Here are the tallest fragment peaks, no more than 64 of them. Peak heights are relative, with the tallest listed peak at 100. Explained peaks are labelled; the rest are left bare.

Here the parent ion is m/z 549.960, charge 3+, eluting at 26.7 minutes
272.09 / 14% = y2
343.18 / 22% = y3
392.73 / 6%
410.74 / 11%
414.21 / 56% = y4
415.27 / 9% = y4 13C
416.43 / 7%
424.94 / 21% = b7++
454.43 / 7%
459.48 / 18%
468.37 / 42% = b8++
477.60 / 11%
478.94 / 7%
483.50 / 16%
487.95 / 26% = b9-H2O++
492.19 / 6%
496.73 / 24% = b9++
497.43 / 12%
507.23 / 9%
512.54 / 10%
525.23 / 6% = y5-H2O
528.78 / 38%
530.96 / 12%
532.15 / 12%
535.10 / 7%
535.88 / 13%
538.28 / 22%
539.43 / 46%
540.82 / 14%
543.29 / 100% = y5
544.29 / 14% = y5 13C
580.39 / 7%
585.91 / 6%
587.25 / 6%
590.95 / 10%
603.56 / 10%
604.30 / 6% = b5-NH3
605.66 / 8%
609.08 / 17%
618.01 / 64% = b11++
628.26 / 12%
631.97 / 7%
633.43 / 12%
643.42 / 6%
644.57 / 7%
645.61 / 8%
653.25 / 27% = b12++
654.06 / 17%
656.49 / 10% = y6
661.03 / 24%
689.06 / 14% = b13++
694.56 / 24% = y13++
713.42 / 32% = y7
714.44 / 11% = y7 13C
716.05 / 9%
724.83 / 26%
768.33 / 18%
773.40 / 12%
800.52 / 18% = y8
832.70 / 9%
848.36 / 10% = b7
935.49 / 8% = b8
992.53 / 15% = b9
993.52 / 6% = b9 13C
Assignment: M(ox)LGRFNLSGIEAAPR
Match probability: 0.99
Mods: oxidation on M1
Elemental formula: C71H118N22O21S
Calculated mass: 1646.8563 Da
Share of listed intensity explained: 53%
Backbone bonds with an ion: 8 of 14
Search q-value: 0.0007
Source protein: Chaperone protein DnaK (dnaK, Q4AAR4)
Protein positions: 425-439
Organism: Mesomycoplasma hyopneumoniae
Neutral mass: 1646.858 Da
Stretches of unproven order: M1-L2, G3-L7, P14-R15

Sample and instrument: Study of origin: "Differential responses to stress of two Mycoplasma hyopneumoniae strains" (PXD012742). Species in the dataset: Mesomycoplasma hyopneumoniae J and Mesomycoplasma hyopneumoniae 7448. Protein extracts TCA-acetone precipitated, urea solubilised, reduced, alkylated, trypsin digested, HLB desalted; nanoLC on PepMap C18 with Orbitrap Elite data-dependent top-15 MS/MS, two technical replicates per biological replicate. The sample: strain: 7448; treatment: control (no stress). The enzyme used for digestion was trypsin. Run on LTQ Orbitrap Elite, fragmented with CID. MS2 resolution: low (0.5 m/z tolerance).